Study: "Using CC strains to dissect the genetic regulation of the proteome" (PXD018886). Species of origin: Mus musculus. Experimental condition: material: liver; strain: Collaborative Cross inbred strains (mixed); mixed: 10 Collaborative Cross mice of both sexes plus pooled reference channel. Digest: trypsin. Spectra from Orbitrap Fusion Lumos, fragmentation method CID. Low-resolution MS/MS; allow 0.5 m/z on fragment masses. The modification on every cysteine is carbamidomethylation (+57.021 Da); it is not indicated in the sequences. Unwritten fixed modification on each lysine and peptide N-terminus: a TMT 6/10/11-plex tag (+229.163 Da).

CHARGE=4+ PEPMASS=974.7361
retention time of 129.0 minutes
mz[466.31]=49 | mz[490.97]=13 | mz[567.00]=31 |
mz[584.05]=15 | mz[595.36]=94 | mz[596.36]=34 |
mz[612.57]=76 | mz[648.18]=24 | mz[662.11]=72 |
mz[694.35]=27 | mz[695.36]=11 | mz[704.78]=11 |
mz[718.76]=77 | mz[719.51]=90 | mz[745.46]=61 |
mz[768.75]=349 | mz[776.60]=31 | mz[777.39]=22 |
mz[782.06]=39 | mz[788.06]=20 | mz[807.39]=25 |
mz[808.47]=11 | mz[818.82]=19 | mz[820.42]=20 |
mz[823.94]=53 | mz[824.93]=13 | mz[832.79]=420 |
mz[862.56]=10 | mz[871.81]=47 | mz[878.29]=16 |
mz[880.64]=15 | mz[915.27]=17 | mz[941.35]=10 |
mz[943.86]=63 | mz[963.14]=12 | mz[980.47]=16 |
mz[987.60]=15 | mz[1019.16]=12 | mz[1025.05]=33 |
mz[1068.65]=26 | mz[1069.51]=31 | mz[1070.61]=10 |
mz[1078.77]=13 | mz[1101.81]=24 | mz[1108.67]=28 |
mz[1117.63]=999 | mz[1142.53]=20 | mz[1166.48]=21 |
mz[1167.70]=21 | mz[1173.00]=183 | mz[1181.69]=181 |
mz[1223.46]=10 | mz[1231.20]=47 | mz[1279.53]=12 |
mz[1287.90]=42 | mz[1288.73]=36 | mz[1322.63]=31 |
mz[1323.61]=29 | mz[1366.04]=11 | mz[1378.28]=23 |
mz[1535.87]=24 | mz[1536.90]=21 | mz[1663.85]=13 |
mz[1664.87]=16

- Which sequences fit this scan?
  HLDPQCWGVNVQPYSGSPANFAVYTALVEPHGR
Assignment confidence: confident

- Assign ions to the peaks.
  466.31: y4
694.35: y6
807.39: y7
871.81: y16²⁺
943.86: y18²⁺
1068.65: y20²⁺
1287.90: y24²⁺
1166.48: b7
1322.63: b9
662.11: b9²⁺
1535.87: b11
768.75: b11²⁺
832.79: b12²⁺
1173.00: y22-NH3²⁺
595.36: y5 or b3
695.36: y6 isotope
808.47: y7 isotope
1323.61: b9 isotope
1536.90: b11 isotope

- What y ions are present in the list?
  y4, y6, y7, y16, y18, y20 and y24.